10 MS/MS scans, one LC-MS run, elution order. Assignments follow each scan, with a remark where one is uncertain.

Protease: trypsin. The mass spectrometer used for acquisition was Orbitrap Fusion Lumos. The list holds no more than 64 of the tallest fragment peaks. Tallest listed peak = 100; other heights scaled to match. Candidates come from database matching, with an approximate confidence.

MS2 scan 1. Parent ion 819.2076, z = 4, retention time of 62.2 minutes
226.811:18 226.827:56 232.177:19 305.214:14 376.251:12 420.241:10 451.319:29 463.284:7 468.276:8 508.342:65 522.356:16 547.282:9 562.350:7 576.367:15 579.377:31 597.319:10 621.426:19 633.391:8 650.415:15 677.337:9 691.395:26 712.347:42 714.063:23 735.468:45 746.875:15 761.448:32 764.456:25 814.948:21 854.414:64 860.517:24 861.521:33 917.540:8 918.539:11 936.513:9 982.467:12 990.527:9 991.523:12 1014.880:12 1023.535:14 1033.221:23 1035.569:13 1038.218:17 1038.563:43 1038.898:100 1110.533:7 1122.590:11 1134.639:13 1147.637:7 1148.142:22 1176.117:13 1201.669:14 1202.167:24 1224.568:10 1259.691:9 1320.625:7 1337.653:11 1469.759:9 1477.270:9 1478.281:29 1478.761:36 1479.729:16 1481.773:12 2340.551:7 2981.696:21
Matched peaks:
451.319 y1
522.356 y2
579.377 y3
650.415 y4
764.456 y5
1035.569 y8
1134.639 y9
468.276 b1
597.319 b2
712.347 b3
1201.669 b5
714.063 b10^3+
562.350 y3-NH3
633.391 y4-NH3
814.948 prec-NH3^4+
305.214 cleaved tag
Likeliest peptide: (tmtpro)-YEN(deam)GK(tmtpro)YDIK(tmtpro)DVGVDNAGAK(tmtpro)
Match probability: 98%
Modifications: a TMTpro tag on the N-terminus, deamidation on N3, a TMTpro tag on K5, a TMTpro tag on K9 and a TMTpro tag on K19
Theoretical neutral mass: 3272.8035 Da
Intensity explained: 22%
Observed mass: 3272.801 Da
Order not shown by the fragments: G4-K5, Y6-D10, G12-D14

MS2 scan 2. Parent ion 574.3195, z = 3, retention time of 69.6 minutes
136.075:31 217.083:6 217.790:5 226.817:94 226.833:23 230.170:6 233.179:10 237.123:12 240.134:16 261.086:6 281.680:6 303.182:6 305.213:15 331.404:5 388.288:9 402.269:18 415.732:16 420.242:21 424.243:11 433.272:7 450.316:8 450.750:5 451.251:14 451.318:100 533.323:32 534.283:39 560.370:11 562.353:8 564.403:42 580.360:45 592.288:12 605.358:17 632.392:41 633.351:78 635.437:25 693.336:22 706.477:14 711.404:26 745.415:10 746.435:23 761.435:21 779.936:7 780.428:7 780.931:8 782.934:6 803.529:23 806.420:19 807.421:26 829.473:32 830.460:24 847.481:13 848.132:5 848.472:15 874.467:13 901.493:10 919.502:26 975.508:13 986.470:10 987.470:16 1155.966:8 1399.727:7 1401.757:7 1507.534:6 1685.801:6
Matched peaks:
451.318 y1
580.360 y2
711.404 y3
874.467 y4
975.508 y5
420.242 b1
534.283 b2
633.351 b3
746.435 b4
847.481 b5
562.353 y2-H2O
281.680 y2-H2O^2+
829.473 b5-H2O
830.460 b5-NH3
605.358 a3
136.075 imm Y
305.213 cleaved tag
Likeliest peptide: (tmtpro)-N(deam)NVITYMEK(tmtpro)
Match probability: 95%
Modifications: a TMTpro tag on the N-terminus, deamidation on N1 and a TMTpro tag on K9
Theoretical neutral mass: 1719.9363 Da
Intensity explained: 41%
Observed mass: 1719.937 Da
Order not shown by the fragments: none

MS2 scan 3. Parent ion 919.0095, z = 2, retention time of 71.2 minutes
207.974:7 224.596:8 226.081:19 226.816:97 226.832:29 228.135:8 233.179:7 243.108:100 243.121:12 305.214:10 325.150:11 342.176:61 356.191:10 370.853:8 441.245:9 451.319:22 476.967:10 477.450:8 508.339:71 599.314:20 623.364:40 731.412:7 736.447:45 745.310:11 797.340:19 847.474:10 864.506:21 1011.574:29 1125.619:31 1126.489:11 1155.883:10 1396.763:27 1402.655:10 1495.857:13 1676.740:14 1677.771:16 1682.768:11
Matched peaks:
451.319 y1
508.339 y2
623.364 y3
736.447 y4
864.506 y5
1011.574 y6
1125.619 y7
1396.763 y10
243.108 b2
342.176 b3
441.245 b4
599.314 b6
847.474 y5-NH3
226.081 b2-NH3
325.150 b3-NH3
228.135 int. QV
305.214 cleaved tag
Likeliest peptide: NQVVGTINFQLDGK(tmtpro)
Match probability: 99%
Modifications: a TMTpro tag on K14
Theoretical neutral mass: 1836.0066 Da
Intensity explained: 63%
Observed mass: 1836.004 Da
Order not shown by the fragments: N1-Q2, G5-T6

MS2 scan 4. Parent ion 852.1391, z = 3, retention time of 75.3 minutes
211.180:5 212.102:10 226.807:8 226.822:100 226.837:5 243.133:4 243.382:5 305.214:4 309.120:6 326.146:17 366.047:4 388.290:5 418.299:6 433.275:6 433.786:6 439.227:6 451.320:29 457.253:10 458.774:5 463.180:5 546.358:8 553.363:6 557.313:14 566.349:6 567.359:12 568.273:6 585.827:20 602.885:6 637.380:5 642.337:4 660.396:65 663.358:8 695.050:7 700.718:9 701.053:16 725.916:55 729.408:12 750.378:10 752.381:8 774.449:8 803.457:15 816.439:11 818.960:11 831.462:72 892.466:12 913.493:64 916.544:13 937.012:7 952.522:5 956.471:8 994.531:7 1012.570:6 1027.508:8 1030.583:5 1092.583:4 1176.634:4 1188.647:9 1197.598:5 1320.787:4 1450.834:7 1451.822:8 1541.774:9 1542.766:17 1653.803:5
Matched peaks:
451.320 y1
956.471 y6
1027.508 y7
433.275 b1
546.358 b2
803.457 b4
916.544 b5
1030.583 b6
1188.647 b8
892.466 y6-CH4SO
1012.570 b6-H2O
305.214 cleaved tag
Likeliest peptide: (tmtpro)-QIQEINTGILIAN(deam)GADM(ox)K(tmtpro)
Match probability: 55%
Observed mass: 2553.395 Da

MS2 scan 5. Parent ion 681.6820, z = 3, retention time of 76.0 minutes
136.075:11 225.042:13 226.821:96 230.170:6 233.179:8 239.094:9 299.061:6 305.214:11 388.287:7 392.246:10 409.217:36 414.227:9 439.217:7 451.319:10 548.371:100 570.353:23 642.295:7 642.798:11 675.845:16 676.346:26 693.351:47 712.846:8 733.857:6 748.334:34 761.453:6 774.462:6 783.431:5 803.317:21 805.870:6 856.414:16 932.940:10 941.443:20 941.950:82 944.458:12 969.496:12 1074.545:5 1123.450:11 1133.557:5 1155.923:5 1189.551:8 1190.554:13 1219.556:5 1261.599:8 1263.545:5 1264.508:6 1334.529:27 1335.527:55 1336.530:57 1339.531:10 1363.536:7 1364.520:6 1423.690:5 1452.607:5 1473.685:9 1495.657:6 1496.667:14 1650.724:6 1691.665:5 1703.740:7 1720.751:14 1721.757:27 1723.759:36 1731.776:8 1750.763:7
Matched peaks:
451.319 y1
548.371 y2
1074.545 y6
675.845 y8^2+
392.246 b1
693.351 b3
856.414 b4
969.496 b5
1495.657 b9
136.075 imm Y
305.214 cleaved tag
676.346 y8^2+ isotope
Likeliest peptide: (tmtpro)-SWDYLYEPDPK(tmtpro), carrying a sodium ion in place of a proton (+21.982 Da) at an undetermined site
Match probability: 90%
Observed mass: 2042.024 Da

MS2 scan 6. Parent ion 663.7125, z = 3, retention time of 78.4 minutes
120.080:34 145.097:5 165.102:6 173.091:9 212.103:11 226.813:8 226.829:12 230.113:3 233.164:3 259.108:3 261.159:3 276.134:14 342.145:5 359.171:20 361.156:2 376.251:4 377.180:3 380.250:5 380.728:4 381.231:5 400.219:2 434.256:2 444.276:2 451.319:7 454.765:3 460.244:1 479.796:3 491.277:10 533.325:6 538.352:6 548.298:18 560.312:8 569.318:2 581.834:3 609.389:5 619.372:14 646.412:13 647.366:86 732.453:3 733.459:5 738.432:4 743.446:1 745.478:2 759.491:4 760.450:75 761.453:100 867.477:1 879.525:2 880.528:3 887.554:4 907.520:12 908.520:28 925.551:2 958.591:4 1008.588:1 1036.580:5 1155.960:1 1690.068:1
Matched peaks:
451.319 y1
538.352 y2
609.389 y3
738.432 y4
867.477 y5
434.256 b1
533.325 b2
646.412 b3
759.491 b4
887.554 b5
958.591 b6
Likeliest peptide: (tmtpro)-EVILQAYEEASK(tmtpro) picked at isotope +1
Match probability: 90%
Modifications: a TMTpro tag on the N-terminus and a TMTpro tag on K12
Theoretical neutral mass: 1987.1123 Da
Intensity explained: 9%
Observed mass: 1988.116 Da (M+1 peak)
Order not shown by the fragments: none

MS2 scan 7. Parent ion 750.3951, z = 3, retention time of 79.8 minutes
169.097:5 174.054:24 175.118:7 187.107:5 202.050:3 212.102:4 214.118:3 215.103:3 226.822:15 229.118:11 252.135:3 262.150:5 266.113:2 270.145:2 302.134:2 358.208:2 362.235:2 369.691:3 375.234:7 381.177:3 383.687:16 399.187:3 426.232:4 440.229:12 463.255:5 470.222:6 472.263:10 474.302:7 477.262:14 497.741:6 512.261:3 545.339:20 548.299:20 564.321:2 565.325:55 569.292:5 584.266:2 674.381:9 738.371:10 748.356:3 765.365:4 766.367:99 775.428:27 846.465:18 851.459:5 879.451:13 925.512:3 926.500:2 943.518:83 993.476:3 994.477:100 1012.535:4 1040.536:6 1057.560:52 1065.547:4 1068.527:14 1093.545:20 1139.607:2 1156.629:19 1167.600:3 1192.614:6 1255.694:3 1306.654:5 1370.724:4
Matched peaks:
175.118 y1
262.150 y2
375.234 y3
474.302 y4
545.339 y5
674.381 y6
775.428 y7
846.465 y8
943.518 y9
472.263 y9^2+
1057.560 y10
1156.629 y11
1255.694 y12
1370.724 y13
362.235 b1
477.262 b2
548.299 b3
766.367 b4
879.451 b5
994.477 b6
1093.545 b7
1192.614 b8
1306.654 b9
358.208 y3-NH3
925.512 y9-H2O
926.500 y9-NH3
463.255 y9-H2O^2+
1040.536 y10-NH3
1139.607 y11-NH3
748.356 b4-H2O
738.371 a4
851.459 a5
1065.547 a7
169.097 int. PA
187.107 int. DV-CO
212.102 int. NP
214.118 int. VN
215.103 int. DV
229.118 int. ID
252.135 int. PAT-H2O
270.145 int. PAT
302.134 int. ATE
399.187 int. PATE
470.222 int. PATEA
569.292 int. PATEAV
Likeliest peptide: (tmtpro)-GDAW(diox)IDVVNPATEAVISR
Match probability: 90%
Modifications: a TMTpro tag on the N-terminus and dioxidation on W4
Theoretical neutral mass: 2248.1660 Da
Intensity explained: 79%
Observed mass: 2248.163 Da
Order not shown by the fragments: none

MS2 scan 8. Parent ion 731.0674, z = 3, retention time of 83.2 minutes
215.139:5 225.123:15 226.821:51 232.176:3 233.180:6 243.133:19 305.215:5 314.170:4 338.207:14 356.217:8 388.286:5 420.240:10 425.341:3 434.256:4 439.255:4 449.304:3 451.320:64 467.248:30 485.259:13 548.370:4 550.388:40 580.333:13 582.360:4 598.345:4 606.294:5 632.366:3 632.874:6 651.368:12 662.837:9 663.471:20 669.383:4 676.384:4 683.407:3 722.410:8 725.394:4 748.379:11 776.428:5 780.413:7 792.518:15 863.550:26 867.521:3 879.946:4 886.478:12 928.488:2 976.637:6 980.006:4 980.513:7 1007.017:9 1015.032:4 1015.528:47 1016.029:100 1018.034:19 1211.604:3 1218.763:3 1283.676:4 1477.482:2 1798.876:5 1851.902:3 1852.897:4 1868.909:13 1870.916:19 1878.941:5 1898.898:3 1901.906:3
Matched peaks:
451.320 y1
582.360 y2
683.407 y3
867.521 y5
722.410 y10^2+
886.478 y13^2+
420.240 b1
748.379 b4
725.394 prec-NH3^3+
305.215 cleaved tag
Likeliest peptide: (tmtpro)-DVNDEQLALIATMK(tmtpro), carrying a sodium ion in place of a proton (+21.982 Da) at an undetermined site
Match probability: 90%
Observed mass: 2190.180 Da

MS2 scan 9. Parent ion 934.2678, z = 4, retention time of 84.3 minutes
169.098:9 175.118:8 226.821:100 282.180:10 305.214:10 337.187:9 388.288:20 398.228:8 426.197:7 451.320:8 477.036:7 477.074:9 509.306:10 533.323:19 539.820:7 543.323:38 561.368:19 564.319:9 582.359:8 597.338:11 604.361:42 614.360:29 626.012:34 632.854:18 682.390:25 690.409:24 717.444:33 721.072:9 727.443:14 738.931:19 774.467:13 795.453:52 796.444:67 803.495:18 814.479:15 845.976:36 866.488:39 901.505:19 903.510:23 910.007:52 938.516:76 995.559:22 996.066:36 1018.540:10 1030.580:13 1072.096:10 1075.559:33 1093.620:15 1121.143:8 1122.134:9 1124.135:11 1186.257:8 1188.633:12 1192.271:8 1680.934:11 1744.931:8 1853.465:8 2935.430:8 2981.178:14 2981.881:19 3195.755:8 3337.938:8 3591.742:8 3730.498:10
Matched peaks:
175.118 y1
543.323 y5
614.360 y6
727.443 y7
814.479 y8
901.505 y9
1124.135 y19^2+
533.323 b2
604.361 b3
717.444 b4
774.467 b5
903.510 b6
1018.540 b7
1075.559 b8
1188.633 b9
996.066 b14^2+
597.338 y6-NH3
282.180 int. IAP
561.368 int. GAK(tmtpro)
690.409 int. EGAK(tmtpro)
305.214 cleaved tag
Likeliest peptide: (tmtpro)-EVALGEN(deam)GIIEGAK(tmtpro)PGTVLIDM(ox)SSIAPLASR
Match probability: 80%
Other possibilities: (tmtpro)-EVALGEN(deam)GIIEGAK(tmtpro)P(ox)GTVLIDMSSIAPLASR, 20%
These differ only in where the modification sits.
Observed mass: 3733.042 Da

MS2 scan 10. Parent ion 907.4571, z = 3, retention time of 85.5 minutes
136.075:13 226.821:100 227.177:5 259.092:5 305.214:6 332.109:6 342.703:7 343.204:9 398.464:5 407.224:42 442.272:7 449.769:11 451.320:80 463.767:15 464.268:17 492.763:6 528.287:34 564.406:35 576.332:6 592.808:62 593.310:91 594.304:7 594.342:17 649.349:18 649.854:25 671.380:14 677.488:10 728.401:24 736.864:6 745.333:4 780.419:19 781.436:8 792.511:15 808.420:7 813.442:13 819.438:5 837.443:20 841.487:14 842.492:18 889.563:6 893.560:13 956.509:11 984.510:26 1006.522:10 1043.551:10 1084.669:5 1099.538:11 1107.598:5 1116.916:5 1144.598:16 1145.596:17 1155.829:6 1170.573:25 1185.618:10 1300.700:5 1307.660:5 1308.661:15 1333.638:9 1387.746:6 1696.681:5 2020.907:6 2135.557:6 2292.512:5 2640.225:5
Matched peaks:
451.320 y1
564.406 y2
677.488 y3
792.511 y4
893.560 y5
1300.700 y8
594.342 b3
780.419 b4
837.443 b5
984.510 b6
1099.538 b7
1170.573 b8
1333.638 b9
576.332 b3-H2O
819.438 b5-H2O
956.509 a6
332.109 int. SDE
136.075 imm Y
305.214 cleaved tag
Likeliest peptide: (tmtpro)-STTWGFN(deam)AYSDEYTDLIK(tmtpro)
Match probability: 99%
Modifications: a TMTpro tag on the N-terminus, deamidation on N7 and a TMTpro tag on K18
Theoretical neutral mass: 2719.3514 Da
Intensity explained: 32%
Observed mass: 2719.349 Da
Order not shown by the fragments: S1-T3, D11-Y13